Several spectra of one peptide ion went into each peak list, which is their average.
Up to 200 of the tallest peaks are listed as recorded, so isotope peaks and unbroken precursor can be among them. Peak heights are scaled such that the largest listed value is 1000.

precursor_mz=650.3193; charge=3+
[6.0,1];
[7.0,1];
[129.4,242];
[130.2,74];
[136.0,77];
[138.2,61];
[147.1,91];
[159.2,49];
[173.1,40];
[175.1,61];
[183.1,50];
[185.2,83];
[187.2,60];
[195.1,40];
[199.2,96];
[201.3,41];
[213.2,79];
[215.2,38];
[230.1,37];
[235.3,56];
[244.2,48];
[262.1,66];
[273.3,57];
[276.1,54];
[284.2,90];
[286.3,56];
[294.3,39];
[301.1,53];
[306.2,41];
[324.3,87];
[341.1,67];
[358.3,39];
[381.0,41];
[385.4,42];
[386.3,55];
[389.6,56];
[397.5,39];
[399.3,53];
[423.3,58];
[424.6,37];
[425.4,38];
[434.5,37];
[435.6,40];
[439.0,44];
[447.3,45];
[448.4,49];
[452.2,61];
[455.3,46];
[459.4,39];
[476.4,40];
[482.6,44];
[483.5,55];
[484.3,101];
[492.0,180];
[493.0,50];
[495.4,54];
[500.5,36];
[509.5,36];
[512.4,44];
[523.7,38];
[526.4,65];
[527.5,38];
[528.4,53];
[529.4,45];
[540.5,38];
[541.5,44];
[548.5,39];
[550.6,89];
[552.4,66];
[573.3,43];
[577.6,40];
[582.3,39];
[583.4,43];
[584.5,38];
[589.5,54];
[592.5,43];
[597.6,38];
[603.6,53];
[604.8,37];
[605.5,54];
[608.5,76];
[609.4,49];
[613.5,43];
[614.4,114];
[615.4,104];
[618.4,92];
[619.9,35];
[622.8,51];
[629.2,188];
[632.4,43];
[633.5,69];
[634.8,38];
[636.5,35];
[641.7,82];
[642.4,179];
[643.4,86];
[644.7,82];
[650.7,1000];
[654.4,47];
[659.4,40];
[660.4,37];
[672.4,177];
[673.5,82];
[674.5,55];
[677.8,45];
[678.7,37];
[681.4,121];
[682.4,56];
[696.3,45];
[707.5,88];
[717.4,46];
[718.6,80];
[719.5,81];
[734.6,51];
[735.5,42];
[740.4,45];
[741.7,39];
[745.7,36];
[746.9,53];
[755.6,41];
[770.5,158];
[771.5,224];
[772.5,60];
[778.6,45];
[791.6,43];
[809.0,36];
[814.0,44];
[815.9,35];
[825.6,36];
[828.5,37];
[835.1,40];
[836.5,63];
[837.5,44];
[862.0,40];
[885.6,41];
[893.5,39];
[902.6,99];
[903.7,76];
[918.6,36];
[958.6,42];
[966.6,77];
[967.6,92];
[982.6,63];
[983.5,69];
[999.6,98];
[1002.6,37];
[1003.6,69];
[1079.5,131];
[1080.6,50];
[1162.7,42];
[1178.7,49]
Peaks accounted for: 147.1 -> y1; 159.2 -> a2; 187.2 -> b2; 199.2 -> y3++; 284.2 -> y2; 306.2 -> b3-H2O; 324.3 -> b3; 423.3 -> b4; 540.5 -> b10++; 552.4 -> b5; 615.4 -> y5; 644.7 -> parent-H2O+++; 654.4 -> y6-H2O; 672.4 -> y6; 673.5 -> y6 M+1; 681.4 -> b6; 682.4 -> b6 M+1; 741.7 -> b14++; 771.5 -> y7; 772.5 -> y7 M+1; 1079.5 -> b10; 1080.6 -> b10 M+1; 1178.7 -> b11
Proposed sequence: SVHVEEPEGDVVGM(ox)ALHK (confident)
Formula: C83H133N23O29S | Share of listed intensity explained: 19% | Bonds covered: 13 of 17 | Residues whose order the peaks leave open: S1-V2, P7-D10

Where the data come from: Organism(s): Zea mays. Fragmentation type: HCD. MS2 resolution: low (0.5 m/z tolerance).